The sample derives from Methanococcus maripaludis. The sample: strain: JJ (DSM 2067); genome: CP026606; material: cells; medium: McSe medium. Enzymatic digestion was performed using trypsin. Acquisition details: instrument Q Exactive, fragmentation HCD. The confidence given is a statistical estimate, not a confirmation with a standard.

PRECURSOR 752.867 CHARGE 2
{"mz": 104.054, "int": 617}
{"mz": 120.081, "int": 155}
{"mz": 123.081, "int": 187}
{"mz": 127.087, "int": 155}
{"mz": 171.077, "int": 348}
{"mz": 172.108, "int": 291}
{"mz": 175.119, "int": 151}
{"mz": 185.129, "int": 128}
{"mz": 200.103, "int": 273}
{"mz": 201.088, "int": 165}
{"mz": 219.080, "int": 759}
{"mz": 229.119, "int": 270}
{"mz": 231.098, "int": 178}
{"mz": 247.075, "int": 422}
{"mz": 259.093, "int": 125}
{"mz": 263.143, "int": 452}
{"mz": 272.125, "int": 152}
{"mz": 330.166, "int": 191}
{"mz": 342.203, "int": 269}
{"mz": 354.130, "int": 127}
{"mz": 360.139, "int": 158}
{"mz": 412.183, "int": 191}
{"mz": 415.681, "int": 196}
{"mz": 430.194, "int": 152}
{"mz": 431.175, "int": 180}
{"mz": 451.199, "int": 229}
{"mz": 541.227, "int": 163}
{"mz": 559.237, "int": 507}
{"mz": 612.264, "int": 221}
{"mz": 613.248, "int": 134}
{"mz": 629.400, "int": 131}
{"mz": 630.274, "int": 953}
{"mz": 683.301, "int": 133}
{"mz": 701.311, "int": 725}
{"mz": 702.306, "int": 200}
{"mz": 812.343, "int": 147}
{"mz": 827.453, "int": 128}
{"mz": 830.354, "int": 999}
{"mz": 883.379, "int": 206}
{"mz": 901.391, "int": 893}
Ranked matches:
1) [Carbamidomethyl]-AATEEAAEALIDML | low
2) AATE[Carbamidomethyl]EAAEALIDML | very low
Peaks accounted for (top candidate):
{"mz": 104.054, "int": 617} immonium M
{"mz": 120.081, "int": 155} ?
{"mz": 123.081, "int": 187} ?
{"mz": 127.087, "int": 155} ?
{"mz": 171.077, "int": 348} ?
{"mz": 172.108, "int": 291} a2
{"mz": 175.119, "int": 151} ?
{"mz": 185.129, "int": 128} int AL
{"mz": 200.103, "int": 273} b2
{"mz": 201.088, "int": 165} int EA
{"mz": 219.080, "int": 759} int DM-CO
{"mz": 229.119, "int": 270} int ID
{"mz": 231.098, "int": 178} int TE
{"mz": 247.075, "int": 422} int DM
{"mz": 259.093, "int": 125} int EE
{"mz": 263.143, "int": 452} y2
{"mz": 272.125, "int": 152} int EAA
{"mz": 330.166, "int": 191} ?
{"mz": 342.203, "int": 269} int LID
{"mz": 354.130, "int": 127} ?
{"mz": 360.139, "int": 158} int TEE
{"mz": 412.183, "int": 191} b4-H2O
{"mz": 415.681, "int": 196} ?
{"mz": 430.194, "int": 152} b4
{"mz": 431.175, "int": 180} int ATEE
{"mz": 451.199, "int": 229} ?
{"mz": 541.227, "int": 163} b5-H2O
{"mz": 559.237, "int": 507} b5
{"mz": 612.264, "int": 221} b6-H2O
{"mz": 613.248, "int": 134} ?
{"mz": 629.400, "int": 131} ?
{"mz": 630.274, "int": 953} b6
{"mz": 683.301, "int": 133} b7-H2O
{"mz": 701.311, "int": 725} b7
{"mz": 702.306, "int": 200} ?
{"mz": 812.343, "int": 147} b8-H2O
{"mz": 827.453, "int": 128} ?
{"mz": 830.354, "int": 999} b8
{"mz": 883.379, "int": 206} b9-H2O
{"mz": 901.391, "int": 893} b9